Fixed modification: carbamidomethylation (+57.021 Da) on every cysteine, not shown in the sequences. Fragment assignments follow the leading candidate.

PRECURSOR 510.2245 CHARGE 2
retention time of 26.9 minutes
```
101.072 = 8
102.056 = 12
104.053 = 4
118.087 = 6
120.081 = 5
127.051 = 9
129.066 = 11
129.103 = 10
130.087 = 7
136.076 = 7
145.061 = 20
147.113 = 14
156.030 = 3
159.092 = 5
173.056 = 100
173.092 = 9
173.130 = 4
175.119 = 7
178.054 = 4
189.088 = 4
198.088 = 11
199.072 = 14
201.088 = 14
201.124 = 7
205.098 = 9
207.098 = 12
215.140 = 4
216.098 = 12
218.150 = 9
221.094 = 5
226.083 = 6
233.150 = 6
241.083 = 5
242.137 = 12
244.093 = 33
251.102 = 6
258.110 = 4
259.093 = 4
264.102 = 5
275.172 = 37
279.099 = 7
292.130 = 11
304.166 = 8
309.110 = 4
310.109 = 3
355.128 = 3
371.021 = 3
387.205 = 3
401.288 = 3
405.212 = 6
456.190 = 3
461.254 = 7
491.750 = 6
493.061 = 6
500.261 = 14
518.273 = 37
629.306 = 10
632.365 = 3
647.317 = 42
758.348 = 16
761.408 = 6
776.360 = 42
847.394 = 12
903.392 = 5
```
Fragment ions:
ion	m/z
GA-CO internal	101.072
immonium E	102.056
GA internal	129.066
y1-H2O	129.103
y1-NH3	130.087
a2	145.061
y1	147.113
immonium W	159.092
b2	173.056
AE-CO internal	173.092
AE internal	201.088
y2-NH3	201.124
a3	216.098
y2	218.150
b3-H2O	226.083
EE-H2O internal	241.083
b3	244.093
GAE internal	258.110
EE internal	259.093
y3	275.172
b4-H2O	355.128
y4	461.254
y5	518.273
y6-H2O	629.306
y6	647.317
y7-H2O	758.348
y7	776.360
y8	847.394
Likeliest peptide: DGAEEGWGAK (confidence 0.99)
PTMs: none
Formula: C43H62N12O17
Matched intensity: 68%
Backbone bonds with an ion: 8 of 9
Measured neutral mass: 1018.434 Da

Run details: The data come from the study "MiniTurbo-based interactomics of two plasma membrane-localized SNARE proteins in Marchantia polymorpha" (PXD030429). Material from Marchantia polymorpha was analysed. Digestion enzyme: trypsin. Note that the data were acquired on Q Exactive with HCD fragmentation.